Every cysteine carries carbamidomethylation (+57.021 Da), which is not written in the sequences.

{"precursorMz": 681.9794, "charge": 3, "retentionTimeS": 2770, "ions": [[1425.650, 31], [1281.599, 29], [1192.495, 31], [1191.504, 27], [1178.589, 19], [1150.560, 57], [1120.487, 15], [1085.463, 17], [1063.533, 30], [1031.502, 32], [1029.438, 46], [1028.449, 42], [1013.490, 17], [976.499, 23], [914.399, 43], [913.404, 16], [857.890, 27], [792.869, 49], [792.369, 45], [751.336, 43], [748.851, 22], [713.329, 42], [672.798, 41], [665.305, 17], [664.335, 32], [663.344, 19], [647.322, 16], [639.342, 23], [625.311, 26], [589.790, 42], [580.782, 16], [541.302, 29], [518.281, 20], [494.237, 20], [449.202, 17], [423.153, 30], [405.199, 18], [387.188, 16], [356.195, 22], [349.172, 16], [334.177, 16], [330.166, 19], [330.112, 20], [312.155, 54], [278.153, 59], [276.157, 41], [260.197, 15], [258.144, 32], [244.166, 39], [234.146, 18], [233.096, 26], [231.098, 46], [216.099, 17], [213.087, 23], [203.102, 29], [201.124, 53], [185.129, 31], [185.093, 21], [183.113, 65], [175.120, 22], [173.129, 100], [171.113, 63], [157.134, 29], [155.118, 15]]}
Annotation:
- 173.129: a2
- 183.113: b2-H2O
- 201.124: b2
- 203.102: y3^2
- 216.099: int. SAG
- 258.144: y2-H2O
- 276.157: y2
- 312.155: b3-H2O
- 330.166: b3
- 387.188: y3-H2O
- 405.199: y3
- 518.281: y4
- 647.322: y5
- 713.329: y13^2
- 748.851: y14^2
- 792.369: y15^2
- 792.869: y15^2 13C
- 857.890: y16^2
- 913.404: y17-H2O^2
- 976.499: y8
- 1063.533: y9
- 1150.560: y10
- 1281.599: y11
- 1425.650: y13
Putative peptide: VTEMSAGSMSSSNKELEEK
Chance of being right: 99%
Modified residues: none
Molecular formula: C81H138N22O35S2
Calculated mass: 2042.9136 Da
Precursor mass error: +1.3 ppm
Share of listed intensity explained: 43%
Protein's organism: Bombyx mori

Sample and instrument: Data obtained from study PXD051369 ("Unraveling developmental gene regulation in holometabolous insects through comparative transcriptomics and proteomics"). Material from Bombyx mori was analysed. Sample details: material: whole animal; time: egg, freshly laid (white); stage: egg. Protease: trypsin. Mass spectrometer Orbitrap Exploris 480, fragmentation HCD.